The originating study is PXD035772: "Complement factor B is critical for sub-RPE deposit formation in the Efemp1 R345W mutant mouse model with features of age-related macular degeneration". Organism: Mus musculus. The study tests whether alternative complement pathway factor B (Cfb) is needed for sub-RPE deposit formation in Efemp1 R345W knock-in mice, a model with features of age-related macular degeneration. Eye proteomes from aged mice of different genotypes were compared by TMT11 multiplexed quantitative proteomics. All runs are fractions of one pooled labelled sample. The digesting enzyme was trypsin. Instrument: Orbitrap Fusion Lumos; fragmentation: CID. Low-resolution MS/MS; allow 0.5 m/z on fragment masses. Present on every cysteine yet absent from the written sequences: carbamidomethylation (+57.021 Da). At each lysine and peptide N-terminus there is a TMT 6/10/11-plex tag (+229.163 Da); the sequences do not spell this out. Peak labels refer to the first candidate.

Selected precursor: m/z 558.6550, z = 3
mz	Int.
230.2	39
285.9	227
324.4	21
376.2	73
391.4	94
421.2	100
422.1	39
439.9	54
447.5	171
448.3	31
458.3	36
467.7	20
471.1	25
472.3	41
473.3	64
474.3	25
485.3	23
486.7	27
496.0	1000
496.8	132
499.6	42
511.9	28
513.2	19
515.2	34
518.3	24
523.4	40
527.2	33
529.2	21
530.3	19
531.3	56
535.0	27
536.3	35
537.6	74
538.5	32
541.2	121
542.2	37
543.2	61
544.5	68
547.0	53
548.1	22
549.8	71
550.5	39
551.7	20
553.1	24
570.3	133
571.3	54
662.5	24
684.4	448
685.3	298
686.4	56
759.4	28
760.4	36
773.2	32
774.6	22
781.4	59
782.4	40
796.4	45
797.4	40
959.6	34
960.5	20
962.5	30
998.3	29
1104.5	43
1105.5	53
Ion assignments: 376.2 = y1+ +K, 473.3 = y2+ +P, 570.3 = y3+ +P, 285.9 = y3++, 796.4 = y5+ +PE, 447.5 = y6++ +P, 496.0 = y7++ +P, 458.3 = b2+ +EV, 684.4 = b4+ +PE, 781.4 = b5+ +P, 391.4 = b5++, 1104.5 = b8+ +PPE, 474.3 = y2+ isotope, 571.3 = y3+ isotope
Possible peptides:
* EVPEPPPEPPK | very high, 99%
Modified residues: only the fixed ones | Molecular formula: C72[13C]8H126N14[15N]2O22 | Calculated mass: 1672.9442 Da | Error: -0.6 ppm | Explained intensity: 52% | Cleavages seen: 7 of 10 | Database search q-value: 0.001 | Protein: Ryanodine receptor 1 (Ryr1, E9PZQ0) | Neutral mass: 1672.943 Da